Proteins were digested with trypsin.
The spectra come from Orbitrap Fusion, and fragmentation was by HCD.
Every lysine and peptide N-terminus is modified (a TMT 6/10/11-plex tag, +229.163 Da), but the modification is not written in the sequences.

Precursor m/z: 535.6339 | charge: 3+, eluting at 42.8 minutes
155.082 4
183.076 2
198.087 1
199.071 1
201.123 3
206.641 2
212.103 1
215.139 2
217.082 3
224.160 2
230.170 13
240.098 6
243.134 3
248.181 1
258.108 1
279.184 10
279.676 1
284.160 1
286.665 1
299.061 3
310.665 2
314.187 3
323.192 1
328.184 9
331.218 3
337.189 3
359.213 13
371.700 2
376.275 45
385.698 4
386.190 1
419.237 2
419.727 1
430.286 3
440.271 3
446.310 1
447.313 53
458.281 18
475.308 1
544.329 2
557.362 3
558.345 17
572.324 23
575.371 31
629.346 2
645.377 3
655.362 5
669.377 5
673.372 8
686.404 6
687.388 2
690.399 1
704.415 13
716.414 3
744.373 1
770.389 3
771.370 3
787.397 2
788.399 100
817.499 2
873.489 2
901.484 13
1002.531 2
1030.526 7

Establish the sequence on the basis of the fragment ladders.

For precursor m/z 535.6339 and charge 3+: neutral mass 1603.880 Da.

y ions in order from the C-terminus, measured from water plus a proton (19.018):
y1 376.275: +357.257 = K(+229.16)
y2 447.313: +71.038 = A
y3 575.371: +128.058 = Q
y4 704.415: +129.044 = E
y5 817.499: +113.084 = L/I
Gap from the last y ion to MH+: 787.39 = a gap of unknown composition

Here is the b series, read from the N-terminus and starting from a proton (1.007):
b1 359.213: +358.206 = E with the terminal +229.16
b2 458.281: +99.068 = V
b3 572.324: +114.043 = N
b4 673.372: +101.048 = T
b5 788.399: +115.027 = D
b6 901.484: +113.085 = L/I
b7 1030.526: +129.042 = E
From the final b ion to the whole peptide (MH+ minus water): 556.35 = a gap of unknown composition

The peptide comes out as EVNTDLEQAK, calculated mass 1603.882 Da. The ladders do not distinguish L from I.

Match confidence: 99%
Peak assignments:
ion	m/z
y1	376.28
y2	447.31
y2 2+	224.16
y3	575.37
y4	704.42
y5	817.50
b1	359.21
b2	458.28
b3	572.32
b4	673.37
b5	788.40
b6	901.48
b7	1030.53
y3-H2O	557.36
y3-NH3	558.35
y3-NH3 2+	279.68
y4-H2O	686.40
y4-NH3	687.39
b2-H2O	440.27
b4-H2O	655.36
b5-H2O	770.39
b5-NH3	771.37
a1	331.22
a2	430.29
a3	544.33
a4	645.38
a6	873.49
a7	1002.53
int TD-H2O	199.07
int LE-CO	215.14
int TD	217.08
int EQ-H2O	240.10
int LE	243.13
int EQ	258.11
cleaved tag	230.17